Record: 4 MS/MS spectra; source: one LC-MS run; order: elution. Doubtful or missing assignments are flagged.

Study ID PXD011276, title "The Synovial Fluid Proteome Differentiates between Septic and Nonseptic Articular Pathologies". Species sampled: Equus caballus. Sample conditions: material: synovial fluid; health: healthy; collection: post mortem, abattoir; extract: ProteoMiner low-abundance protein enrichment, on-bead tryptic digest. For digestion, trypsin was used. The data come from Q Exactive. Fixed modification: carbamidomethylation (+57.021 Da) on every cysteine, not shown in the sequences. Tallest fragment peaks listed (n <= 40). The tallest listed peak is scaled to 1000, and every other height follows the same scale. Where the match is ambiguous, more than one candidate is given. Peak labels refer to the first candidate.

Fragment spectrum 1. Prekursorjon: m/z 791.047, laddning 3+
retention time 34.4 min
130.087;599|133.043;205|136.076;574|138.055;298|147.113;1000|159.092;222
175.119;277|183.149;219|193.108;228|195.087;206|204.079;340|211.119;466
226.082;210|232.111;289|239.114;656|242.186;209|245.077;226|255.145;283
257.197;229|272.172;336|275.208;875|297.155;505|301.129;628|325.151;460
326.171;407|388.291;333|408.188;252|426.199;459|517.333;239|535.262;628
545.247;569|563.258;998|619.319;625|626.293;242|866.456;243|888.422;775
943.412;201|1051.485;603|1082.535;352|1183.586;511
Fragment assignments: 130.087 -> y1-NH3, 136.076 -> imm(Y), 147.113 -> y1, 211.119 -> internal-TH-CO, 226.082 -> b3, 239.114 -> internal-TH, 242.186 -> internal-IK, 245.077 -> internal-DE, 257.197 -> y2-H2O, 275.208 -> y2, 297.155 -> a4, 301.129 -> internal-YH, 325.151 -> b4, 326.171 -> internal-PID, 388.291 -> y3, 408.188 -> b5-H2O, 426.199 -> b5, 517.333 -> y4, 535.262 -> a6, 545.247 -> b6-H2O, 563.258 -> b6, 626.293 -> internal-PIDYH, 866.456 -> y7, 888.422 -> b9, 1051.485 -> b10, 1082.535 -> y9, 1183.586 -> y10
First choice: AN[Ammonia-loss]GVTHPIDYHTTDYADEIKK
Est. probability: 0.70
Lower-ranked matches: none in contention

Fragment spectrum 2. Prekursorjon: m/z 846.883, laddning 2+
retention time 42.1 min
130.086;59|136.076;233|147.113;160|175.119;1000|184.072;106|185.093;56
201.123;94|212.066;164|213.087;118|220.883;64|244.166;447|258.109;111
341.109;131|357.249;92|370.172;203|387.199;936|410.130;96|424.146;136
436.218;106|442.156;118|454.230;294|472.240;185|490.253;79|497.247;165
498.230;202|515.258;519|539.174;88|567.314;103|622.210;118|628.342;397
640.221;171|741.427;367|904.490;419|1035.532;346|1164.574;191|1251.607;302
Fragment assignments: 136.076 -> imm(Y), 175.119 -> y1, 184.072 -> a3, 185.093 -> internal-PD-CO, 212.066 -> b3, 213.087 -> internal-PD, 341.109 -> b4, 370.172 -> y3-NH3, 387.199 -> y3, 424.146 -> b5-H2O, 442.156 -> b5, 454.230 -> internal-IQPD, 497.247 -> y4-H2O, 498.230 -> y4-NH3, 515.258 -> y4, 628.342 -> y5, 640.221 -> b7-H2O, 741.427 -> y6, 904.490 -> y7, 1035.532 -> y8, 1164.574 -> y9, 1251.607 -> y10
First choice: N[Ammonia-loss]GGETSEMYLIQPDR
Est. probability: 0.70
Lower-ranked matches: none in contention

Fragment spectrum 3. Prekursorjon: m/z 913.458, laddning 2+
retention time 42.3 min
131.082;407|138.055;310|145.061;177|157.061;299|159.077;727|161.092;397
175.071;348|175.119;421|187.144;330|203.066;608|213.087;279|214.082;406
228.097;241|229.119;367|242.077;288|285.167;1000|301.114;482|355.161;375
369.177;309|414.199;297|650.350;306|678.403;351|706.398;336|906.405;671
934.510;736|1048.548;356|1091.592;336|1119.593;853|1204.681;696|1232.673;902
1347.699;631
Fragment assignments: 161.092 -> y2, 285.167 -> b3, 301.114 -> internal-DNA, 414.199 -> internal-LDNA, 678.403 -> a8, 706.398 -> b8, 934.510 -> b10, 1048.548 -> b11, 1091.592 -> a12, 1119.593 -> b12, 1204.681 -> a13, 1232.673 -> b13, 1347.699 -> b14
First choice: GARPGPGLLDNAIDSGSSAA
Est. probability: 0.90
Lower-ranked matches: none in contention
Molecular formula: C75H124N24O29 | Explained intensity: 52% | Species: Equus caballus

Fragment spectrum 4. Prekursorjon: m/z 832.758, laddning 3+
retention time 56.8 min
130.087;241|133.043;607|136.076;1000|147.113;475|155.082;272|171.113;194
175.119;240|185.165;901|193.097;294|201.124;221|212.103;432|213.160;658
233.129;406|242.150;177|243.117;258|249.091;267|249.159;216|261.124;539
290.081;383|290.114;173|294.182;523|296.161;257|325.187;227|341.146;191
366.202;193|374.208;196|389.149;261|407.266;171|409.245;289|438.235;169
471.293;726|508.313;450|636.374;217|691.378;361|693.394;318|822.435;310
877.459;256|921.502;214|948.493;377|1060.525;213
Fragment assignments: 130.087 -> y1-NH3, 133.043 -> imm(C(cam)), 136.076 -> imm(Y), 147.113 -> y1, 193.097 -> a2, 294.182 -> y2, 296.161 -> internal-TPP, 389.149 -> internal-CEV, 407.266 -> y3, 409.245 -> internal-PPTL, 508.313 -> y4, 636.374 -> y6, 693.394 -> y7, 822.435 -> y8, 921.502 -> y9
First choice: GYCEVTPPTLVQTQVEGGATLFK picked at isotope +1
Est. probability: 0.90
Lower-ranked matches: none in contention
Molecular formula: C111H175N27O36S | Explained intensity: 41%